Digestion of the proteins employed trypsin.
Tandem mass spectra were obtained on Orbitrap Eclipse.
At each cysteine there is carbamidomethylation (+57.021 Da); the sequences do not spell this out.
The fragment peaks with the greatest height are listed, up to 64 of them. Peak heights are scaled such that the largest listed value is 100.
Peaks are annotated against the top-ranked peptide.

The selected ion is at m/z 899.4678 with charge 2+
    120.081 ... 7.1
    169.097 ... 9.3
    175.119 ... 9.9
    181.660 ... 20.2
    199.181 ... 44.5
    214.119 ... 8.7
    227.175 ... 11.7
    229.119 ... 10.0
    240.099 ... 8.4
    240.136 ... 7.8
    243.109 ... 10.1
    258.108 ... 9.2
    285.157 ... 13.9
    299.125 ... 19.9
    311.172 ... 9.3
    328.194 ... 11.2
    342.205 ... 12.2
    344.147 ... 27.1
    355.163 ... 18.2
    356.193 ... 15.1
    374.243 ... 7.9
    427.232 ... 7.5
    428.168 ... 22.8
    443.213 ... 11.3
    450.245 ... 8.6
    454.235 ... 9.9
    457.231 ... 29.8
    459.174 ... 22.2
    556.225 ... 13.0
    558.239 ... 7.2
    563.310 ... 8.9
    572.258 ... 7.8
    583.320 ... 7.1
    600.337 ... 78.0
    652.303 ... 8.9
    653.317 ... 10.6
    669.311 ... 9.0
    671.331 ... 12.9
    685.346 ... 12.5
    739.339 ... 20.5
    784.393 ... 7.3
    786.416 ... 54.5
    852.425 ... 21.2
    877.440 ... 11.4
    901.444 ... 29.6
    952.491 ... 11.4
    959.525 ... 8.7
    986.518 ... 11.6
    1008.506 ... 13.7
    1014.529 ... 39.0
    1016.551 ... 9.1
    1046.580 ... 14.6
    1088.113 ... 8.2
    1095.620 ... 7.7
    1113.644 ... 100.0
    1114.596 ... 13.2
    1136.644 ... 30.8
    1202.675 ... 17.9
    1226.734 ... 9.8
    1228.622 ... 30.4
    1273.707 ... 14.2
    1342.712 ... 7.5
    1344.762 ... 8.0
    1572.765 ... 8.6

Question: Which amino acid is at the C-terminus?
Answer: Lysine (K)

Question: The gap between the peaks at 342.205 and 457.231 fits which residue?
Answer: The match is aspartate (D): gap 115.026, residue mass 115.027.

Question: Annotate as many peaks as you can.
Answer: 600.337 = y5, 786.416 = y6, 199.181 = a2, 1014.529 = y8, 1228.622 = y10, 457.231 = b4, 901.444 = y7, 344.147 = int. LDD, 459.174 = int. DDLD, 355.163 = int. PEQ, 685.346 = b6, 342.205 = b3, 227.175 = b2, 443.213 = int. DLDV, 454.235 = int. PEQV, 374.243 = y3

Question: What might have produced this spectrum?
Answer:
1. LLDDLDVLDWPEQVK (99%)

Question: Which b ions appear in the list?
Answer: b2, b3, b4 and b6.

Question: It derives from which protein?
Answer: Leucine--tRNA ligase (leuS, P9WFV1), residues 287 to 301.

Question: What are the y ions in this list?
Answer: y3, y5, y6, y7, y8 and y10.

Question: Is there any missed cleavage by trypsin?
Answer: It has none.